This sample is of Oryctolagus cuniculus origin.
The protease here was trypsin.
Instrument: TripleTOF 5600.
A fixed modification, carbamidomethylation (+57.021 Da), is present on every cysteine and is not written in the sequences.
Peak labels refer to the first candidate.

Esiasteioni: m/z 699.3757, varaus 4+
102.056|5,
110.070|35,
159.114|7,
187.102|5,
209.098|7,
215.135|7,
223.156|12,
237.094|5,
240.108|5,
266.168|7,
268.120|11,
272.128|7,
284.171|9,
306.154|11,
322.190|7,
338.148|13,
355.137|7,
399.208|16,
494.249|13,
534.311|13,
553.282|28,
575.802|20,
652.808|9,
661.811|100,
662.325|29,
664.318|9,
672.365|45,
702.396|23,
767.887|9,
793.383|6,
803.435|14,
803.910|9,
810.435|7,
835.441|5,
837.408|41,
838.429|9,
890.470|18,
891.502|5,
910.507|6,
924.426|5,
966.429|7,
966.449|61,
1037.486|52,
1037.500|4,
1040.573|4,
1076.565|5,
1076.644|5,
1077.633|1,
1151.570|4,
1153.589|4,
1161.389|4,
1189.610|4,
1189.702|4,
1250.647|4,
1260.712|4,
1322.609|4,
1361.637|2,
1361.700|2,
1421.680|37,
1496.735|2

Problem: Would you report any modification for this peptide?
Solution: No reportable modification.

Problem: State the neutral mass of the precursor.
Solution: 2793.474 Da = 4 × (m/z − 1.00728).

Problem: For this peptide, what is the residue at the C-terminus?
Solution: The residue is lysine (K).

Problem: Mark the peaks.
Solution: 284.171 y2 | 534.311 y4 | 702.396 y6 | 890.470 y8 | 1076.565 y10 | 1260.712 y12 | 399.208 b4 | 553.282 b6 | 837.408 b8 | 966.449 b9 | 1037.486 b10 | 1322.609 b13 | 661.811 b13(2+) | 1421.680 b14 | 767.887 b15(2+) | 652.808 b13-H2O(2+) | 306.154 int PAH | 110.070 imm(H)

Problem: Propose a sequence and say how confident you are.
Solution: RGANPGFHEAIGDVLALSVSTPAHLHK
Reliability: 99%

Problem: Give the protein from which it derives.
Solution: Angiotensin-converting enzyme (ACE, G1TYT4), residues 426 to 452.

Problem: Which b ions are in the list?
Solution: b4, b6, b8, b9, b10, b13, b14 and b15.

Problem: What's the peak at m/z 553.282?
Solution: Assignment for m/z 553.282: b6, i.e. the first 6 residues (RGANPG), charge 1+.

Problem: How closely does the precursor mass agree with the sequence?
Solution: Against the calculated m/z of 699.3741, the error is +2.2 ppm.